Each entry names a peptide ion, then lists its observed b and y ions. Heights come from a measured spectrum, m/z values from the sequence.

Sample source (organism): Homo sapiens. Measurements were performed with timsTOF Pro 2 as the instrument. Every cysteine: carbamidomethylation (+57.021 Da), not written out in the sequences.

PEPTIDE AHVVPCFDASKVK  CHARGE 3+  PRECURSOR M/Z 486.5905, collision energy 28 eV
{209.103, 170} = b2
{246.181, 210} = y2
{266.676, 233} = y5++
{308.172, 709} = b3
{324.190, 133} = y6++
{332.665, 258} = b6++
{374.276, 213} = y3
{397.724, 204} = y7++
{407.240, 941} = b4
{461.308, 496} = y4
{477.739, 229} = y8++
{499.232, 101} = b9++
{504.293, 460} = b5
{526.266, 460} = y9++
{532.345, 585} = y5
{575.800, 225} = y10++
{625.334, 152} = y11++
{647.372, 999} = y6
{656.329, 121} = b12++
{664.324, 530} = b6
{693.864, 122} = y12++
{794.441, 892} = y7
{811.392, 80} = b7
{926.419, 61} = b8
{954.471, 158} = y8
{997.456, 88} = b9
{1051.524, 231} = y9
{1084.488, 99} = b10
{1150.593, 111} = y10
{1212.583, 35} = b11

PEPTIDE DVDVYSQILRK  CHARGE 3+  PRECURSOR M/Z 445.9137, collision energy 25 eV
{454.272, 484} = y7++
{503.806, 611} = y8++
{529.382, 491} = y4
{561.319, 999} = y9++
{610.854, 71} = y10++
{657.441, 341} = y5
{744.473, 365} = y6
{907.536, 491} = y7

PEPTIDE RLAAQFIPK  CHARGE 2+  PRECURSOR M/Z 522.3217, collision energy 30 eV
{244.166, 249} = y2
{341.230, 122} = b3
{412.267, 203} = b4
{540.325, 321} = b5
{632.377, 120} = y5
{687.394, 563} = b6
{703.414, 94} = y6
{774.451, 40} = y7
{800.478, 999} = b7

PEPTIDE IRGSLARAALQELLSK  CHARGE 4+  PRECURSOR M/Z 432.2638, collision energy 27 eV
{347.229, 565} = y3
{377.738, 739} = b7++
{414.246, 927} = b4
{448.775, 796} = b9++
{505.317, 666} = b10++
{569.346, 796} = b11++
{589.356, 999} = y5
{598.367, 608} = b6
{633.867, 72} = b12++